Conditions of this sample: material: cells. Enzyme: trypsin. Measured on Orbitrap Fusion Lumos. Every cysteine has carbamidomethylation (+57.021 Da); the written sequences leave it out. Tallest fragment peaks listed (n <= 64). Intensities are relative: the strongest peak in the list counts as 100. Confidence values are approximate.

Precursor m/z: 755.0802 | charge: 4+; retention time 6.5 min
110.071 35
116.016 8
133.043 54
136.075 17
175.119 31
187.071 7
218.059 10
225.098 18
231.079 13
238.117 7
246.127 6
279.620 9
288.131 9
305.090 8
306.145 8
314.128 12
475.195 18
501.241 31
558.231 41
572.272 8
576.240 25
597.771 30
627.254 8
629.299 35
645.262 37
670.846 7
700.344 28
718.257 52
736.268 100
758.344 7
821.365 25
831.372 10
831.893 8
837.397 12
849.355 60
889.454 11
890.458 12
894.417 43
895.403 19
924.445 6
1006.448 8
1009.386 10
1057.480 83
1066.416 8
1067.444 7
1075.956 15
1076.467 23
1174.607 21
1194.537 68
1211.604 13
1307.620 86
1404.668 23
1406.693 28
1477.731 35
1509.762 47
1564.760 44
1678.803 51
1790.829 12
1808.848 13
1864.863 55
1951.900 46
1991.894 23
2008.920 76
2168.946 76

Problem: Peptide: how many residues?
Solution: 28 amino acid residues.

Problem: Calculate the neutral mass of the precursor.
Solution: It is 3016.292 Da, since (m/z − 1.00728) × 4 gives that value.

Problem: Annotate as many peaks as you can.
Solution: 110.071: Imm-H | 133.043: Imm-C(cam) | 136.075: Imm-Y | 175.119: y1 | 187.071: int(GE) | 218.059: int(CG) | 225.098: b2 | 279.620: b5-H2O++ | 305.090: int(CGS) | 306.145: y6-H2O++ | 475.195: b4 | 501.241: y4 | 558.231: b5-H2O | 572.272: y5 | 576.240: b5 | 597.771: y11++ | 629.299: y6 | 700.344: y7 | 718.257: b6-H2O | 736.268: b6 | 821.365: a7 | 837.397: y8 | 849.355: b7 | 894.417: y9 | 1009.386: b8 | 1057.480: y10 | 1066.416: b9 | 1076.467: y21-NH3++ | 1194.537: y11 | 1307.620: y12 | 1406.693: y13 | 1477.731: y14 | 1564.760: y15 | 1678.803: y16 | 1790.829: y17-NH3 | 1864.863: y18 | 1951.900: y19 | 1991.894: y20-NH3 | 2008.920: y20 | 2168.946: y21

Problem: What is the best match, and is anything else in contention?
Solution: HSSYTCICGSGENSAVLHYGHAGAPNDR - 0.99

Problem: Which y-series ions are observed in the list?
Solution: y1, y4, y5, y6, y7, y8, y9, y10, y11, y12, y13, y14, y15, y16, y18, y19, y20 and y21.

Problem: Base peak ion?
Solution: At m/z 736.268: b6, corresponding to the first 6 residues (HSSYTC), charge 1+.